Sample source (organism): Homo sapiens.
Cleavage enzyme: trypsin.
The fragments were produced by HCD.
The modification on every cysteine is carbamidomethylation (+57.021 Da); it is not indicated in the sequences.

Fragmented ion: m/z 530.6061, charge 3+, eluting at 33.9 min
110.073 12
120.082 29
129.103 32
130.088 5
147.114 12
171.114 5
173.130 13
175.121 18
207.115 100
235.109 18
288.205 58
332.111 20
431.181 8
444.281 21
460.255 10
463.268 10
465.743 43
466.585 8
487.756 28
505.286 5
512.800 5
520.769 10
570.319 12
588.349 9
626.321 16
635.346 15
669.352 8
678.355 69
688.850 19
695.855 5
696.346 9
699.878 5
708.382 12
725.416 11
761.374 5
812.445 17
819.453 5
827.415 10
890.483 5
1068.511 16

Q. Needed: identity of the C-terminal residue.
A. Arginine, i.e. R.

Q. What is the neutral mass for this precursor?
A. By the relation M = (m/z − 1.00728) × 3, M is 1588.796 Da.

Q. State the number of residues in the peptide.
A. 14 residues long.

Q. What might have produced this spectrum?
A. SFSEDVISHKGDLR
How sure: confident, 99%

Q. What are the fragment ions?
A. 110.073 (immonium H), 120.082 (immonium F), 175.121 (y1), 207.115 (a2), 235.109 (b2), 288.205 (y2), 332.111 (internal-SED), 431.181 (internal-SEDV), 460.255 (y4), 463.268 (y8^2+), 512.800 (y9^2+), 570.319 (y10^2+), 588.349 (y5), 626.321 (y11-NH3^2+), 669.352 (y12-H2O^2+), 678.355 (y12^2+), 708.382 (y6-NH3), 725.416 (y6), 812.445 (y7)

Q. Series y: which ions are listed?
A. y1, y2, y4, y5, y6, y7, y8, y9, y10 and y12.

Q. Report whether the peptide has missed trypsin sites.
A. Missed sites: 1, after K10.

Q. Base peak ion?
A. Ion: a2. m/z: 207.115. Corresponds to the first 2 residues (SF), charge 1+, minus CO.

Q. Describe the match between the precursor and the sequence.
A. We calculate m/z 530.6021, so the error is +7.5 ppm.